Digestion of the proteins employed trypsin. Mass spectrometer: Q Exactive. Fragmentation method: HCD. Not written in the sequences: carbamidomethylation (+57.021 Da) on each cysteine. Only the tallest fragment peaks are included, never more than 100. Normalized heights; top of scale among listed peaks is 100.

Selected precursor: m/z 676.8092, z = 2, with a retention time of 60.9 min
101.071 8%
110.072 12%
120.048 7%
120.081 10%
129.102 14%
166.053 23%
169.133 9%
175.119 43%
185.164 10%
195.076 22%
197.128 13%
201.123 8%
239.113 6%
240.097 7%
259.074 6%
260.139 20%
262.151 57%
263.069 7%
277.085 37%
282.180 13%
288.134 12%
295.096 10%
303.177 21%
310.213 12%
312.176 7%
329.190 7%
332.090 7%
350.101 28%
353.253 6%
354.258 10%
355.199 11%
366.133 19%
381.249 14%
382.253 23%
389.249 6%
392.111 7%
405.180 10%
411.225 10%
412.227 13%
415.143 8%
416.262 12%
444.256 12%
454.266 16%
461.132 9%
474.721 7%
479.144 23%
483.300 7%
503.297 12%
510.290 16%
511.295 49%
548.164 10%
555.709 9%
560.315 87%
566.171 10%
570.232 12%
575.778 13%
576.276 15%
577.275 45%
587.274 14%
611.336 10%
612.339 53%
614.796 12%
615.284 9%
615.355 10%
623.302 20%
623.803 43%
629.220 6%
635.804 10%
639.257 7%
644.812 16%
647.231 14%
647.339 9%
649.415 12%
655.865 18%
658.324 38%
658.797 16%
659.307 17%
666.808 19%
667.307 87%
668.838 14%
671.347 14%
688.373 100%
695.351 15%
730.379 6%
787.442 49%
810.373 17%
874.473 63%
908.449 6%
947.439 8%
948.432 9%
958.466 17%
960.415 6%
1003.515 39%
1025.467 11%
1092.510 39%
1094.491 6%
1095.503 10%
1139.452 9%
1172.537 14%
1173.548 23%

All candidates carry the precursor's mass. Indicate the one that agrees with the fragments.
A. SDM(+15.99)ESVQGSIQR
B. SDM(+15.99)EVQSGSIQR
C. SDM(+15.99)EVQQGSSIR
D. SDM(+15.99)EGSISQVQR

It's A: SDM(+15.99)ESVQGSIQR.

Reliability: 0.99
Peak assignments: 688.373 (y6); 560.315 (y5); 874.473 (y8); 787.442 (y7); 175.119 (y1); 1003.515 (y9); 350.101 (b3); 479.144 (b4); 303.177 (y2); 644.812 (precursor-CH4SO^2); 576.276 (y10^2 13C); 671.347 (y6-NH3); 647.231 (b6-H2O); 575.778 (y10^2); 416.262 (y3); 503.297 (y4); 566.171 (b5); 548.164 (b5-H2O); 461.132 (b4-H2O); 415.143 (b4-CH4SO); 101.071 (imm Q); 332.090 (b3-H2O); 392.111 (int. DM(+15.99)E)